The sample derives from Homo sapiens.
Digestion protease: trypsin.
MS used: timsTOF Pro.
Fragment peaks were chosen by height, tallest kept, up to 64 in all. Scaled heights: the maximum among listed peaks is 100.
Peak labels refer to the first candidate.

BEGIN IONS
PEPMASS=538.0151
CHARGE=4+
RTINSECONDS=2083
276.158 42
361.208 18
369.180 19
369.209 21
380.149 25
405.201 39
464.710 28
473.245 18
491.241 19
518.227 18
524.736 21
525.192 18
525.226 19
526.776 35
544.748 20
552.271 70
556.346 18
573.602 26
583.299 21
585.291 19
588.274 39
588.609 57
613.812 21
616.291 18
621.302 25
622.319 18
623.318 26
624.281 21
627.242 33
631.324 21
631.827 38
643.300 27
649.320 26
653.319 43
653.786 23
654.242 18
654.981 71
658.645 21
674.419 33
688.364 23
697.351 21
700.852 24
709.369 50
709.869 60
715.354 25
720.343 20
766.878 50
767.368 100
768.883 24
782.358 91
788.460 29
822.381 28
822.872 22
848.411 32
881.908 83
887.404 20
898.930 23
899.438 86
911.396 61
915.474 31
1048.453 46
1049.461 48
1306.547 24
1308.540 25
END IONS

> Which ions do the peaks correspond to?
276.158 (y2 +EK), 405.201 (y3 +E), 552.271 (y4 +F), 653.319 (y5 +T), 782.358 (y6 +E), 911.396 (y7 +E), 1048.453 (y8 +H), 524.736 (y8++), 1306.547 (y10 +EE), 653.786 (y10++), 767.368 (y12++ +KV), 881.908 (y14++ +TQ), 588.274 (y14+++), 621.302 (y15+++ +V), 654.981 (y16+++ +T), 822.381 (y13-H2O++), 822.872 (y13-NH3++), 369.209 (b4-H2O), 588.609 (y14+++ iso1), 1049.461 (y8 iso1)

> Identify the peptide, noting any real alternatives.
{"SVTVTQKVEEHEETFEEK": "very strong, 99%"}

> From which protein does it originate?
Neurofilament medium polypeptide (NEFM, P07197), residues 876 to 893.